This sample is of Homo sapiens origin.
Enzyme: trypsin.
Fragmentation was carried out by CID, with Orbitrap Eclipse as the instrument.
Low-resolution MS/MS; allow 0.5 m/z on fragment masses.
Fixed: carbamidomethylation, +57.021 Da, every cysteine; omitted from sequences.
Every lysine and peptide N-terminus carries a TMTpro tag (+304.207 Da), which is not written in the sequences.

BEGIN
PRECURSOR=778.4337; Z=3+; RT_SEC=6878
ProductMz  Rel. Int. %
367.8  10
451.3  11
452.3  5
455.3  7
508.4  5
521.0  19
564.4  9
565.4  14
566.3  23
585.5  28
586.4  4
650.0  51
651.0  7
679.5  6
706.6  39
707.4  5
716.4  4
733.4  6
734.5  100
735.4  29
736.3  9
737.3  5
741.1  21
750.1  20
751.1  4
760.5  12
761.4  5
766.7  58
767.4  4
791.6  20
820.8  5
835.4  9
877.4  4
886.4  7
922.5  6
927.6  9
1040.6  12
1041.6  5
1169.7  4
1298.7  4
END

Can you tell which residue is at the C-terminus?
It is lysine (K).

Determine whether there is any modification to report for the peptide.
The answer is no.

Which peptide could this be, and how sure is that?
NFLTFLEELSTPEGK (99%)

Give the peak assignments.
367.8  y4^2+
451.3  y1
508.4  y2
521.0  b6^2+
566.3  b2
585.5  b7^2+
650.0  b8^2+
679.5  b3
706.6  b9^2+
716.4  y4-H2O
734.5  y4
735.4  y4 iso1
741.1  b10-H2O^2+
750.1  b10^2+
791.6  b11-H2O^2+
835.4  y5
922.5  y6
927.6  b5
1040.6  b6
1041.6  b6 iso1
1169.7  b7
1298.7  b8

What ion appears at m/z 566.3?
The ion observed at m/z 566.3 is b2. It represents the first 2 residues (NF), charge 1+.

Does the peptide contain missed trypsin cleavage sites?
Zero.